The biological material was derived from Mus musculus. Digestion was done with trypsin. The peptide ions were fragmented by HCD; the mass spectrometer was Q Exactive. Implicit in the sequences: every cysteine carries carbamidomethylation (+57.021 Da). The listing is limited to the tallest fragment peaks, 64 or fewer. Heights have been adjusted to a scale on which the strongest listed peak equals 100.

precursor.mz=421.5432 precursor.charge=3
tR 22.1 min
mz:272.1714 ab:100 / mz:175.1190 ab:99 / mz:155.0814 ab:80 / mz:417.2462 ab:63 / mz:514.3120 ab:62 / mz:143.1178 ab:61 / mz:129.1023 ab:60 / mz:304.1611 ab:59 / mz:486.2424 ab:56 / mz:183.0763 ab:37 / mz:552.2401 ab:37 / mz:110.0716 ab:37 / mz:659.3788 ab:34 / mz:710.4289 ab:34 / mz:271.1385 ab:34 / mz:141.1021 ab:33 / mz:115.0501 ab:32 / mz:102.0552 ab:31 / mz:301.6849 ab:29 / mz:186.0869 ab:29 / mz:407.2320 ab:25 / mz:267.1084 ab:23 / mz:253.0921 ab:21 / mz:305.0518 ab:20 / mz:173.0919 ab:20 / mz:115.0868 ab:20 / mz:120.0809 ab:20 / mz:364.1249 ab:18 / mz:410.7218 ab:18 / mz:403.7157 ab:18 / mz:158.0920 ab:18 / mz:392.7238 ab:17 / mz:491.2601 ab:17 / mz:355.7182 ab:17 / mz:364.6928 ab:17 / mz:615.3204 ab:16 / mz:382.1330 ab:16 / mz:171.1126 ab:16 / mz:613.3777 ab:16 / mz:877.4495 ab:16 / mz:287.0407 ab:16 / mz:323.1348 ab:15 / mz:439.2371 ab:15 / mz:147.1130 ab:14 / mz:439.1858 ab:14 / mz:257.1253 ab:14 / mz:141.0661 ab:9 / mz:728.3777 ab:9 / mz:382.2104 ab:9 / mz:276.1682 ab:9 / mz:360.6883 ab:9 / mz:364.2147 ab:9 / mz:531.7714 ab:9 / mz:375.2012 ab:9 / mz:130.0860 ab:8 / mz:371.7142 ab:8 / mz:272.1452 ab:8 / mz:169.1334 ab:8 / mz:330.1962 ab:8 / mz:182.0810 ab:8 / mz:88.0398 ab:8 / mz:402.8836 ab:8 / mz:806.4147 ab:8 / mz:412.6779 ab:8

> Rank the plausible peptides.
1) EAANAM[+15.9949]K[+114.0429]LER | confident, 99%

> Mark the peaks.
102.06 is a1; 158.09 is y1-NH3; 173.09 is a2; 175.12 is y1; 183.08 is b2-H2O; 257.13 is int. AAN; 304.16 is y2; 330.20 is y4++; 371.71 is y5-CH4SO++; 403.72 is y5++; 407.23 is y6-CH4SO++; 417.25 is y3; 439.19 is b5-H2O; 439.24 is y6++; 531.77 is y8++; 659.38 is y4; 806.41 is y5; 877.45 is y6